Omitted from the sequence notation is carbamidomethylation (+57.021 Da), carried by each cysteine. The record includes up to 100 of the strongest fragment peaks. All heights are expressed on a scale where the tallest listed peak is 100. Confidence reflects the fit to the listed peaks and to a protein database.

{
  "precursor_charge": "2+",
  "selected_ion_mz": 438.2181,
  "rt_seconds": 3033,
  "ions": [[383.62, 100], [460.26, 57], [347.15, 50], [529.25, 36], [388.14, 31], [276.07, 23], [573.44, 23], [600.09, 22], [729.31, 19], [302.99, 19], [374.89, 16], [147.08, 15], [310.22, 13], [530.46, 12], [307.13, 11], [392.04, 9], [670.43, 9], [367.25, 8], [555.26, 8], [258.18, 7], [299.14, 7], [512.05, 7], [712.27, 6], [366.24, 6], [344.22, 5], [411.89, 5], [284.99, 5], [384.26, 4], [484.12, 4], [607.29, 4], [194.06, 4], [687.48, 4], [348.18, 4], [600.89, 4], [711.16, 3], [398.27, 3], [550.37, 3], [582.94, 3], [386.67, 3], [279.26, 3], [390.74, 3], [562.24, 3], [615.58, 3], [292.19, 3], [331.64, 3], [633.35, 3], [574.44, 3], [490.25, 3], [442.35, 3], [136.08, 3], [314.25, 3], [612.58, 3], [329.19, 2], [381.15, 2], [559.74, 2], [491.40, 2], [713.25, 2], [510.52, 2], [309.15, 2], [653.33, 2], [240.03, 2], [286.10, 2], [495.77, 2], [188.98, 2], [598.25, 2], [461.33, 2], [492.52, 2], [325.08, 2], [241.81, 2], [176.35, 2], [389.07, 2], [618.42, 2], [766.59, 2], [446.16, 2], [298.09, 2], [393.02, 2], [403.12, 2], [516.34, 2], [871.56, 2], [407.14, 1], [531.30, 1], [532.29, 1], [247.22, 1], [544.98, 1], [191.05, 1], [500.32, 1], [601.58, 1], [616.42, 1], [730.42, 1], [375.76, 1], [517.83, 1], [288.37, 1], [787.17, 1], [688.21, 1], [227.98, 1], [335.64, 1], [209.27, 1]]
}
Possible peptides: {"[Formyl]-CNLLAEK": "strong"}
Modified residues: formylation on the N-terminus
Chemical formula: C36H62N10O13S
Precursor mass error: -0.2 ppm
Bonds covered: 6 of 6
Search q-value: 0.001
Annotated peaks: {"y1": 147.08, "y2-H2O": 258.18, "y2": 276.07, "b2-H2O": 284.99, "b2": 302.99, "y3-H2O": 329.19, "y6++": 344.22, "y3": 347.15, "a3": 388.14, "y4": 460.26, "y4 iso1": 461.33, "b4": 529.25, "y5-H2O": 555.26, "y5": 573.44, "y5 iso1": 574.44, "y6-NH3": 670.43, "b6-NH3": 712.27, "b6-NH3 iso1": 713.25, "b6": 729.31, "b6 iso1": 730.42}

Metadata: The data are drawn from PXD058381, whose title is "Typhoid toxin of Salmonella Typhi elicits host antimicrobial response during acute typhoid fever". The analysed material came from Homo sapiens. Experimental condition: material: blood plasma, immunodepleted of 14 abundant proteins. The digest was prepared with trypsin. Which instrument and fragmentation? LTQ Orbitrap Elite and CID. Fragments were measured at unit resolution, so match them within 0.5 m/z.